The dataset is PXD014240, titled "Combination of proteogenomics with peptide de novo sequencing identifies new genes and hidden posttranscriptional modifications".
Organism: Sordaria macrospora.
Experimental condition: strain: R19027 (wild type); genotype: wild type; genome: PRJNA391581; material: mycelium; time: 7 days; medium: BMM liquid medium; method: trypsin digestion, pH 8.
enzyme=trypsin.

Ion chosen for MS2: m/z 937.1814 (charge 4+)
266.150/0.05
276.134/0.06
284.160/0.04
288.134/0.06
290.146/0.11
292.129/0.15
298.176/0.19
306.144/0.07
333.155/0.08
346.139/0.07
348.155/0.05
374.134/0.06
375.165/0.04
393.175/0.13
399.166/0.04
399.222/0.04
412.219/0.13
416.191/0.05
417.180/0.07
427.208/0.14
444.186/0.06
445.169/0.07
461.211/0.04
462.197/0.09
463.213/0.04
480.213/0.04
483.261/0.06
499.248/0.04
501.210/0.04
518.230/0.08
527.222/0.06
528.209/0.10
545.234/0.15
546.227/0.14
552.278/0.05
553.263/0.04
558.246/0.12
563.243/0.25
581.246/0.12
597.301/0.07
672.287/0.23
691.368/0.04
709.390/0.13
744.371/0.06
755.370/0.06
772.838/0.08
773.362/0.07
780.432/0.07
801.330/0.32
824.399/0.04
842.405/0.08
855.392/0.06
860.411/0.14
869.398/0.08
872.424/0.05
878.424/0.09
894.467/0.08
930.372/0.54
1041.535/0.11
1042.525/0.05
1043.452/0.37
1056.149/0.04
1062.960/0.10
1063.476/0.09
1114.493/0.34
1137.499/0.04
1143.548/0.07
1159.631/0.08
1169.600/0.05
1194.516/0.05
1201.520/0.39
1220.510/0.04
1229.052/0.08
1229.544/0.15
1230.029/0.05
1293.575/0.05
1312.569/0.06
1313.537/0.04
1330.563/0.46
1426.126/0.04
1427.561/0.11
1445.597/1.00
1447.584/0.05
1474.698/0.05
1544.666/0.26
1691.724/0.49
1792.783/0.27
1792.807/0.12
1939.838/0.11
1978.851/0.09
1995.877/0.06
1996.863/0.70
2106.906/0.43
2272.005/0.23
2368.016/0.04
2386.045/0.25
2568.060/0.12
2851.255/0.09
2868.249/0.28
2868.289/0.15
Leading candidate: GYATSTPLSPSVQANFQGFTFVDESALEENMHDR (0.99)
Monoisotopic mass: 3744.7002 Da | Precursor mass error: -1.0 ppm | Explained intensity: 76% | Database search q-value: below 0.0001 | Protein match: non-specific serine/threonine protein kinase (SMACR_02921, A0A8S8ZXD3) | Residues the ladder does not order: G1-A3, P7-S9, P10-Q13, D33-R34
Ion assignments: y2 (290.146); y3 (427.208); y4 (558.246); y5 (672.287); y6 (801.330); y7 (930.372); y8 (1043.452); y9 (1114.493); y10 (1201.520); y11 (1330.563); y11(3+) (444.186); y12 (1445.597); y13 (1544.666); y13(2+) (772.838); y14 (1691.724); y15 (1792.783); y16 (1939.838); y17 (1996.863); y18(2+) (1062.960); y19 (2272.005); y20 (2386.045); y21(2+) (1229.052); y25 (2868.289); b3 (292.129); b4 (393.175); b5 (480.213); b6 (581.246); b9 (878.424); b15 (1474.698); y11-H2O (1312.569); y11-NH3 (1313.537); y12-H2O (1427.561); y17-H2O (1978.851); y18-H2O (2106.906); y20-H2O (2368.016); y21-NH3(2+) (1220.510); y22-NH3 (2568.060); y25-NH3 (2851.255); y25-NH3(2+) (1426.126); b4-H2O (375.165); b5-H2O (462.197); b6-H2O (563.243); b9-H2O (860.411); b12-H2O (1143.548); a6 (553.263); internal PSV-H2O (266.150); internal FQ (276.134); internal PSV (284.160); internal GFT-H2O (288.134); internal PLS (298.176); internal GFT (306.144); internal ANF (333.155); internal STPL (399.222); internal PSVQ (412.219); internal QANF (461.211); internal PSVQAN (597.301); y21(2+) 13C (1229.544)